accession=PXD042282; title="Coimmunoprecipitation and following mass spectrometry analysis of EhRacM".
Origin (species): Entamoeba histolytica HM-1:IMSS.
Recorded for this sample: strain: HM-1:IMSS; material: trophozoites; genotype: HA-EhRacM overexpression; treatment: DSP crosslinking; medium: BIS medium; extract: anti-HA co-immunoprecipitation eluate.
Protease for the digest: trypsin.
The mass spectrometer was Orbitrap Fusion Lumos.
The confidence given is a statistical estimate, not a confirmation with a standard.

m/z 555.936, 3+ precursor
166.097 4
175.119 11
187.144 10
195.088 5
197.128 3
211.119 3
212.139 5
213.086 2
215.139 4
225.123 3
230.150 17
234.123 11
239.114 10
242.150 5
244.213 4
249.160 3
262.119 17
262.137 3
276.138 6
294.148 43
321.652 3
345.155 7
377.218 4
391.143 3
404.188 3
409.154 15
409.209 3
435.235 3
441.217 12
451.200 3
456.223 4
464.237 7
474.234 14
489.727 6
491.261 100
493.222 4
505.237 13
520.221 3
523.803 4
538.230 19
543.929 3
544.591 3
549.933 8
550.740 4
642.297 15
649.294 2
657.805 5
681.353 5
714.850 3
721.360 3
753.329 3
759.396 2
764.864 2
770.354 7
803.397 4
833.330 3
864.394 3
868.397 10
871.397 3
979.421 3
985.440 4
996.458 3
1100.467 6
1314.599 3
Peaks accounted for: 175.119 (y1) | 211.119 (a2) | 239.114 (b2) | 321.652 (y5²⁺) | 404.188 (y3) | 435.235 (b4-H2O) | 493.222 (y8²⁺) | 505.237 (y4) | 549.933 (prec-H2O³⁺) | 550.740 (y9²⁺) | 642.297 (y5) | 649.294 (y11-NH3²⁺) | 657.805 (y11²⁺) | 681.353 (b6) | 753.329 (y6-NH3) | 764.864 (y13²⁺) | 770.354 (y6) | 871.397 (y7) | 985.440 (y8) | 1100.467 (y9) | 1314.599 (y11)
Matches: {"HTLTLDNTQHTNDR": "confident"}
Modified residues: none
Molecular formula: C67H108N24O26
Theoretical neutral mass: 1664.7867 Da
Share of listed intensity explained: 23%
Bond coverage: 11 of 13
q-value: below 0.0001
Precursor neutral mass: 1664.786 Da
Residues whose order the peaks leave open: T4-L5, N12-D13